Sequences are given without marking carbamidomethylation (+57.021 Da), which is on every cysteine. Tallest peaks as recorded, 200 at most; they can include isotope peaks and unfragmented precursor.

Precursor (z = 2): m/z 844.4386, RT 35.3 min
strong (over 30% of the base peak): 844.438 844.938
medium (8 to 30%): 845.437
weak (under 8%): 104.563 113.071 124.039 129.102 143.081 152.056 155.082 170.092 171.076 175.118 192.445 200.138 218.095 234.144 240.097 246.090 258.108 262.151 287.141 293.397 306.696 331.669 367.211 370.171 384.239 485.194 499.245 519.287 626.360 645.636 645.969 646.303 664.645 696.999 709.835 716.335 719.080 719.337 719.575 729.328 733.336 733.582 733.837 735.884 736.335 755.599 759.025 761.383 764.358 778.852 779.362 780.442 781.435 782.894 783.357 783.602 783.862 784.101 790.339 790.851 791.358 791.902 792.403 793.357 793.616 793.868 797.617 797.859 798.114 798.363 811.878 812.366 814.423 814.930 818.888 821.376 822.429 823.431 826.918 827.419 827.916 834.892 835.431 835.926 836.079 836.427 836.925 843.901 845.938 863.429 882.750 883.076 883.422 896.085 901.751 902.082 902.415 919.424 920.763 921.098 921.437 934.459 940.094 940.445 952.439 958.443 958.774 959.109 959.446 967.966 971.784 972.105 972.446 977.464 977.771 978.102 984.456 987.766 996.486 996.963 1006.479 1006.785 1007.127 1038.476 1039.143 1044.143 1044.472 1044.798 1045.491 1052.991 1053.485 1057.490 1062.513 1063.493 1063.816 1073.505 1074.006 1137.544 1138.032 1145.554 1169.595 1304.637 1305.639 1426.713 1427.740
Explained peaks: 175.118 is y1 | 262.151 is y2 | 519.287 is y4 | 863.429 is y7 | 934.459 is y8 | 1062.513 is y9 | 1304.637 is y11 | 384.239 is b3 | 626.360 is b5 | 1169.595 is b10 | 1426.713 is b12 | 1045.491 is y9-NH3 | 367.211 is b3-NH3 | 200.138 is a2 | 835.431 is prec-H2O²⁺ | 835.926 is prec-NH3²⁺ | 844.438 is prec²⁺ | 836.427 is prec-NH3²⁺ iso1 | 836.925 is prec-NH3²⁺ iso2 | 844.938 is prec²⁺ iso1 | 845.437 is prec²⁺ iso2 | 845.938 is prec²⁺ iso3 | 1305.639 is y11 iso1
Peptide: NIRIEQANTEKESR (good)
Chemical formula: C68H118N24O26
Error: -1.3 ppm
Share of listed intensity explained: 76%
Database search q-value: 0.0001
Precursor neutral mass: 1686.863 Da

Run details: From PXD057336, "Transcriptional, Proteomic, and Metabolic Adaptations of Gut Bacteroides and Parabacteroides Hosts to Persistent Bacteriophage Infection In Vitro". Protease: trypsin. Tandem mass spectra were obtained on Orbitrap Exploris 480 by means of HCD fragmentation.